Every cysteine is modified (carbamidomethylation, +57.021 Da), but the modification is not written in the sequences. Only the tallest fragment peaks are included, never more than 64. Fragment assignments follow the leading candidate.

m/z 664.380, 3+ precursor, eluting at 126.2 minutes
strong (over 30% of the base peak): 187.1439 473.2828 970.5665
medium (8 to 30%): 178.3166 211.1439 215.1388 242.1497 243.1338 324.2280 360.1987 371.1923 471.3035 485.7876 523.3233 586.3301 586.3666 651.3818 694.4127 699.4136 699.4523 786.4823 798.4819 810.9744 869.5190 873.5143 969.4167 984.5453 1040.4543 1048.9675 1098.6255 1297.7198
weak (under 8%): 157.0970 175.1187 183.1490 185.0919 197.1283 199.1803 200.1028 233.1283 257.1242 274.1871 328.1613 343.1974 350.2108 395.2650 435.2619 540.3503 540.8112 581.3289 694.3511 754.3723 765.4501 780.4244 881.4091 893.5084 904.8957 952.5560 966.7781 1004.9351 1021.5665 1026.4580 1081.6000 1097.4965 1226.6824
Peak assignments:
- 175.1187: y1
- 360.1987: y3
- 473.2828: y4
- 586.3666: y5
- 699.4523: y6
- 786.4823: y7
- 873.5143: y8
- 970.5665: y9
- 485.7876: y9++
- 1098.6255: y10
- 1226.6824: y11
- 1297.7198: y12
- 810.9744: y15++
- 242.1497: b3
- 371.1923: b4
- 581.3289: b6
- 694.4127: b7
- 765.4501: b8
- 893.5084: b9
- 1021.5665: b10
- 952.5560: y9-H2O
- 1081.6000: y10-NH3
- 540.8112: y10-H2O++
- 343.1974: a4
- 157.0970: internal PS-CO
- 183.1490: internal PL-CO
- 185.0919: internal PS
- 200.1028: internal AQ
- 211.1439: internal PL
- 215.1388: internal LE-CO
- 243.1338: internal LE
- 257.1242: internal QQ
- 324.2280: internal PLL
- 328.1613: internal AQQ
- 395.2650: internal PLLA
- 523.3233: internal PLLAQ
- 651.3818: internal PLLAQQ
ID: GALEPLLAQQPSSLIIANR
Match probability: 0.99
PTMs: none | Calculated monoisotopic mass: 1990.1211 Da | Matched intensity: 60% | Bonds covered: 14 of 18 | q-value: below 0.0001 | Order taken from the database: G1-L3, P5-L6, A17-N18

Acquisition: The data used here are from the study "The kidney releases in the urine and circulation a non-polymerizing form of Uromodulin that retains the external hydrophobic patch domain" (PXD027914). Recorded for this sample: organism: Homo sapiens; method: Orbitrap Fusion Lumos, trypsin digest, EThcD. Proteolysis: trypsin. Method used for fragmentation: HCD.